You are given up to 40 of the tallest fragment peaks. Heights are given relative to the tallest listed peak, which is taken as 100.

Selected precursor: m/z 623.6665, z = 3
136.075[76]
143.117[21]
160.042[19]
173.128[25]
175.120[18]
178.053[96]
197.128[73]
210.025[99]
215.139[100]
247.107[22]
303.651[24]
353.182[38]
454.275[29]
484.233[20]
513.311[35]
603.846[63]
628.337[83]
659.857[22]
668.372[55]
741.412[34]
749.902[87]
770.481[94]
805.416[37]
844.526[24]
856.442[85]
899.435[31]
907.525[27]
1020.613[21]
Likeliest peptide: EIQYEGELHNAVLVVR (highly likely, 90%)
Formula: C83H133N23O26
Mass error: -0.8 ppm
Matched intensity: 47%
Backbone bonds with an ion: 7 of 15
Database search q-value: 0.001
Protein match: Terpene synthase (RAM_06720, A0A9R0U6P5)
Organism: Amycolatopsis mediterranei
Matched peaks:
136.075[76] imm(Y)
143.117[21] ?
160.042[19] ?
173.128[25] ?
175.120[18] y_1
178.053[96] ?
197.128[73] ?
210.025[99] ?
215.139[100] a_2
247.107[22] ?
303.651[24] ?
353.182[38] b_3-H2O
454.275[29] y_8²⁺
484.233[20] ?
513.311[35] ?
603.846[63] y_11²⁺
628.337[83] ?
659.857[22] y_12-NH3²⁺
668.372[55] y_12²⁺
741.412[34] ?
749.902[87] y_13²⁺
770.481[94] y_7
805.416[37] y_14-NH3²⁺
844.526[24] ?
856.442[85] ?
899.435[31] ?
907.525[27] ?
1020.613[21] y_9

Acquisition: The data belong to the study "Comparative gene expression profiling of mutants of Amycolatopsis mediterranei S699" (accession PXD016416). The sample originates from Amycolatopsis mediterranei S699. Recorded for this sample: material: cells. Proteolysis was carried out with trypsin. The peptides were measured on Q Exactive.